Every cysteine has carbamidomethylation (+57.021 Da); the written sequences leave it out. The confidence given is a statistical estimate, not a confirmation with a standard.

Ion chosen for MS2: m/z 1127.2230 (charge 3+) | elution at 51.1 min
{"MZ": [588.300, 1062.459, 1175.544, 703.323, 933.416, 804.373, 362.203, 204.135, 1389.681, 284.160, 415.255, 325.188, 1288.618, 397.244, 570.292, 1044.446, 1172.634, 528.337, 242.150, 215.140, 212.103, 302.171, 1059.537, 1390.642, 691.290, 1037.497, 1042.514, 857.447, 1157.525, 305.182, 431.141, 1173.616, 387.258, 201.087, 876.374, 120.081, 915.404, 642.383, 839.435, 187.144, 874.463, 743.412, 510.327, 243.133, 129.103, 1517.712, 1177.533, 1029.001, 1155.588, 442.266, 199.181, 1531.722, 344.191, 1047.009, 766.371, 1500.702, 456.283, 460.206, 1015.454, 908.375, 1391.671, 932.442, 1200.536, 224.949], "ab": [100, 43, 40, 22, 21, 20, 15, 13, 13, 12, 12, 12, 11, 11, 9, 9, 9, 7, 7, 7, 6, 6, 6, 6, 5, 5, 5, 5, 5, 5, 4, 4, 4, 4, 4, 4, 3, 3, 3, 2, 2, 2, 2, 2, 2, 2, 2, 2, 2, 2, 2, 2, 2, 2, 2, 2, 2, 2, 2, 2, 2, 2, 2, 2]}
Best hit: ISTILNTMGQLFDDAELQTLIEETDPEGTGK
ID confidence: 0.99
Formula: C145H235N35O55S
Monoisotopic mass: 3378.6388 Da
Precursor mass error: +2.5 ppm
Intensity explained: 84%
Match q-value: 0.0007
Taxon: Periplaneta americana
Stretches of unproven order: I1-T3, T7-M8, G9-L11, F12-Q18, P26-E27, G30-K31
Interpreted peaks:
F immonium 120.081
y1-H2O+ 129.103
int. TI-CO 187.144
int. AE 201.087
y2+ 204.135
int. TI 215.140
int. QL 242.150
int. EL 243.133
b3-H2O+ 284.160
b3+ 302.171
y3+ 305.182
y4-H2O+ 344.191
y4+ 362.203
a4+ 387.258
b4-H2O+ 397.244
b4+ 415.255
int. DDAE 431.141
int. TILN 442.266
int. LQTL 456.283
b5-H2O+ 510.327
b5+ 528.337
y6-H2O+ 570.292
y6+ 588.300
b6+ 642.383
y7+ 703.323
y8+ 804.373
b8-NH3+ 857.447
b8+ 874.463
y9-H2O+ 915.404
y9+ 933.416
b10-NH3+ 1042.514
y10-H2O+ 1044.446
y10+ 1062.459
y11-H2O+ 1157.525
b11+ 1172.634
y11+ 1175.544
y12+ 1288.618
y13+ 1389.681
y14-NH3+ 1500.702

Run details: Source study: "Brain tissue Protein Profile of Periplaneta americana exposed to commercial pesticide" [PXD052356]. Taxonomy: Periplaneta americana. Experimental condition: material: brain tissue; treatment: commercial pesticide (Laxman Rekha). The digest was prepared with trypsin. Which instrument and fragmentation? Q Exactive and HCD.